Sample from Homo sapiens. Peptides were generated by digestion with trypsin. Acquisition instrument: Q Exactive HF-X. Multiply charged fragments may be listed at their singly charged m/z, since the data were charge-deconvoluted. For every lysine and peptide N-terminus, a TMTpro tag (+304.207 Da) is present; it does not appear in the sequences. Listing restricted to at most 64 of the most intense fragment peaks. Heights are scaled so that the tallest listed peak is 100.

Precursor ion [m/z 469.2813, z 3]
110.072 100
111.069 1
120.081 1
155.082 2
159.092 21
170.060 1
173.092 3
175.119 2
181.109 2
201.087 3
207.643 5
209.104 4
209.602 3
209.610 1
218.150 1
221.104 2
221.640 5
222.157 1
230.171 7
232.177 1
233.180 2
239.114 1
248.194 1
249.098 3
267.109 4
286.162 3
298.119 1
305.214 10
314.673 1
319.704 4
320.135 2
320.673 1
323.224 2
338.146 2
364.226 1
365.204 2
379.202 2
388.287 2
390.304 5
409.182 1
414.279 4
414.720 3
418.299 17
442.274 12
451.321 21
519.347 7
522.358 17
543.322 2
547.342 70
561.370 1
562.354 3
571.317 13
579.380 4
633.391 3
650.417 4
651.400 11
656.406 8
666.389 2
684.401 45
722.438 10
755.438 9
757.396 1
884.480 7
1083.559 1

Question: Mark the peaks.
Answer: 451.32 -> y1 | 522.36 -> y2 | 651.40 -> y3 | 722.44 -> y4 | 418.30 -> b1 | 547.34 -> b2 | 684.40 -> b3 | 755.44 -> b4 | 884.48 -> b5 | 633.39 -> y3-H2O | 666.39 -> b3-H2O | 390.30 -> a1 | 519.35 -> a2 | 656.41 -> a3 | 173.09 -> int. AE-CO | 181.11 -> int. HA-CO | 201.09 -> int. AE | 209.10 -> int. HA | 239.11 -> int. EH-CO | 249.10 -> int. EH-H2O | 267.11 -> int. EH | 320.14 -> int. EHA-H2O | 338.15 -> int. EHA | 409.18 -> int. HAEA | 110.07 -> Imm-H | 305.21 -> intact tag

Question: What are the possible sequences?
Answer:
1) LEHAEAK, confident

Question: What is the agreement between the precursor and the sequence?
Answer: From the calculated m/z, 469.2813, an error of -0.1 ppm follows.

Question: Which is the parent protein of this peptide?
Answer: Golgin subfamily A member 4 (GOLGA4, Q13439), residues 1780 to 1786.